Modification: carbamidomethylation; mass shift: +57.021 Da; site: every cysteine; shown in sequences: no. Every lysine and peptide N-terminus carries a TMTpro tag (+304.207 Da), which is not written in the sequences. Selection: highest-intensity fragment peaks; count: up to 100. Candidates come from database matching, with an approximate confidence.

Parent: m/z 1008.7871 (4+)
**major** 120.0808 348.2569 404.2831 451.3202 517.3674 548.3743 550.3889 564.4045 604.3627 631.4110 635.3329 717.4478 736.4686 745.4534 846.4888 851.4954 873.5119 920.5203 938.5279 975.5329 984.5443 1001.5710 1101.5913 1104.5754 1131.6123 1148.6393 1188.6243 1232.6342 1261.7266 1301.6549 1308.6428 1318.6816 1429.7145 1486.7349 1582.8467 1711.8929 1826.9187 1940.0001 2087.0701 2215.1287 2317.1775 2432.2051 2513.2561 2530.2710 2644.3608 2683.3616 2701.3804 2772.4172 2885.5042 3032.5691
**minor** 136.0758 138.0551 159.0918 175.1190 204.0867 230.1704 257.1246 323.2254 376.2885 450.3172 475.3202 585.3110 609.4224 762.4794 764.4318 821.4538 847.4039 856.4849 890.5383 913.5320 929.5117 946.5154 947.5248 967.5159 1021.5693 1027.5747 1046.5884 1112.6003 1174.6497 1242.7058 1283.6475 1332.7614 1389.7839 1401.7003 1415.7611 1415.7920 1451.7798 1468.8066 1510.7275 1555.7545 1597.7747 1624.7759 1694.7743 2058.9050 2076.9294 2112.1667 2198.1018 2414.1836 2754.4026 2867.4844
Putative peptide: VLNNQQFLAGIVDTQFIDENPELFQLRPAQNR
Confidence: almost certain
Molecular formula: C174[13C]7H284N48[15N]2O54
Calculated mass: 4031.1190 Da
Cleavages seen: 21 of 31
Protein: Pyruvate carboxylase, mitochondrial (Pc, P52873)
Labelled peaks:
ion	m/z
Imm-F	120.0808
y1	175.1190
int(QQ)	257.1246
a1	376.2885
b1	404.2831
b2	517.3674
y5	585.3110
b3	631.4110
b4	745.4534
b5-NH3	856.4849
b5	873.5119
b6-NH3	984.5443
b6	1001.5710
y9-NH3	1112.6003
b7-NH3	1131.6123
b7	1148.6393
y10	1242.7058
b8	1261.7266
b9	1332.7614
b10	1389.7839
y12-NH3	1451.7798
y12	1468.8066
y13	1582.8467
y14	1711.8929
y15	1826.9187
y16	1940.0001
y17	2087.0701
y18-NH3	2198.1018
y18	2215.1287
y20-NH3	2414.1836
y21-NH3	2513.2561
y21	2530.2710
b21-NH3	2644.3608
y23-NH3	2683.3616
y24-NH3	2754.4026
b22-H2O	2772.4172
y25-NH3	2867.4844
b23-H2O	2885.5042
b24-H2O	3032.5691

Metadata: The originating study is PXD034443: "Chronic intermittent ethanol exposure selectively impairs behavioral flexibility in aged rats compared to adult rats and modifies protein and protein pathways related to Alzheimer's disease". Sampled organism(s): Rattus norvegicus. Recorded for this sample: material: hippocampus; time: aged (70 weeks old at start); tmt mix: ethanol gavage and water gavage rats; fraction: 8. Enzymatic digestion was performed using trypsin. MS instrument: Q Exactive HF.